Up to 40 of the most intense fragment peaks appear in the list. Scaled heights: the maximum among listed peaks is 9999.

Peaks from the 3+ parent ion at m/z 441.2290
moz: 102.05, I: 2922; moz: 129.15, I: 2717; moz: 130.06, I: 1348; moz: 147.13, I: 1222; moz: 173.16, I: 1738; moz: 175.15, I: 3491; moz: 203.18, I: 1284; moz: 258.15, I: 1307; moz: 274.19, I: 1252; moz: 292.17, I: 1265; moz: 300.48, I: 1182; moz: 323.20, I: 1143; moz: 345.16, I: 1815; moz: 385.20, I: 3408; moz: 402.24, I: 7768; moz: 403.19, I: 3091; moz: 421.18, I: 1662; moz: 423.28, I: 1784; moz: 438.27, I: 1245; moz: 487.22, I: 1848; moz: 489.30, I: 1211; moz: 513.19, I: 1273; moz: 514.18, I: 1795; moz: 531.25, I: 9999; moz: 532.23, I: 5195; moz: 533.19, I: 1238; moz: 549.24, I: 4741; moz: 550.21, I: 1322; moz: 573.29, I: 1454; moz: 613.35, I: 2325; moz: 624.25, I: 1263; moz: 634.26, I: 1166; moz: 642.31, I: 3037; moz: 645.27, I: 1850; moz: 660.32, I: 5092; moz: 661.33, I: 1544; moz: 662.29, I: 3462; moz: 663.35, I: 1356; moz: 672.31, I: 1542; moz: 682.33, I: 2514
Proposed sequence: KYEQIEEGAVR
ID confidence: 0.99
Next best: n/a
Elemental formula: C57H92N16O20 | Error: -1.7 ppm | Matched intensity: 53% | Bonds covered: 9 of 10 | Taxon: Mus musculus | Neutral mass: 1320.665 Da | Order taken from the database: K1-Y2
Matched peaks: 531.25 y5, 402.24 y4, 660.32 y6, 549.24 b4, 175.15 y1, 662.29 b5, 385.20 y4-NH3, 345.16 y3, 173.16 y3++, 421.18 b3, 661.33 y6 isotope, 663.35 b5 isotope, 550.21 b4 isotope, 292.17 b2, 274.19 y2, 489.30 b8++

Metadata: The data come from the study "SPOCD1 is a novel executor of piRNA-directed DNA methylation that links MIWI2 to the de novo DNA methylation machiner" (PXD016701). Derived from Mus musculus. The study asks how the piRNA-guided protein MIWI2 directs de novo DNA methylation of young transposable elements in male foetal germ cells. Anti-HA affinity purifications from foetal testes of mice carrying HA-tagged SPOCD1 were compared with the same purification from wild-type testes to find SPOCD1-associated proteins, with lysates treated with benzonase. Sample details: material: foetal testis; time: embryonic day 16.5; genotype: wild type; treatment: benzonase; extract: anti-HA immunoprecipitation. The sample was digested using trypsin. Acquisition: HCD on Orbitrap Fusion Lumos. Low-resolution MS/MS; allow 0.5 m/z on fragment masses.